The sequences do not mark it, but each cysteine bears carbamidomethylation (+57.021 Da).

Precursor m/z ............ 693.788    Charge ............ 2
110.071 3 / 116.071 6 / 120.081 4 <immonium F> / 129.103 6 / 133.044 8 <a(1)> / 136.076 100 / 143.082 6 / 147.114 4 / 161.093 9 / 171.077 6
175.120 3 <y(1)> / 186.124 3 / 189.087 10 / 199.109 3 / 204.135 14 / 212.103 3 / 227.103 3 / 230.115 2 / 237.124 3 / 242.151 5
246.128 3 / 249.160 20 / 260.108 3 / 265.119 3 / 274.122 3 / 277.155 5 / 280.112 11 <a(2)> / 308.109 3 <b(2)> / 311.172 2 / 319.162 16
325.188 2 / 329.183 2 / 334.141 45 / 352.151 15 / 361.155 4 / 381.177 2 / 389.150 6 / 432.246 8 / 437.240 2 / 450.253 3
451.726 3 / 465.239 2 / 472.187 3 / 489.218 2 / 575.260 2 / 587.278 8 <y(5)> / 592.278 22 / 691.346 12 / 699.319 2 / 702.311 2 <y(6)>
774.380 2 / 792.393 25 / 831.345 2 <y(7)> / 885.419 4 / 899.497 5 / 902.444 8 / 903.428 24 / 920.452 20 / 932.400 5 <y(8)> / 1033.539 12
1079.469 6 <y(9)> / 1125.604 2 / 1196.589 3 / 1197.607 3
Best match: CFFTEDGPEER (0.85); alternatively other (0.15)
Mods: only the fixed ones
Theoretical neutral mass: 1385.5558 Da
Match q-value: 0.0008
From protein: Cell migration-inducing and hyaluronan-binding protein (CEMIP, Q8WUJ3)
Residues: 612-622
Species: Homo sapiens
Neutral mass: 1385.561 Da
Peptide ends: one end was not made by the enzyme
Order taken from the database: C1-F2, G7-E10

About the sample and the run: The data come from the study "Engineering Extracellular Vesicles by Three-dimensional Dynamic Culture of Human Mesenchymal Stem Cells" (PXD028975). Origin (species): Homo sapiens. Recorded for this sample: strain: primary bone marrow mesenchymal stem cells; material: extracellular vesicles from conditioned medium; treatment: 3D dynamic aggregate culture; medium: alpha-MEM with 10% EV-depleted fetal bovine serum; extract: PEG precipitation, S-trap digest, high pH reversed-phase fractionation. Proteolysis was carried out with trypsin. Measurements were performed with Q Exactive HF as the instrument.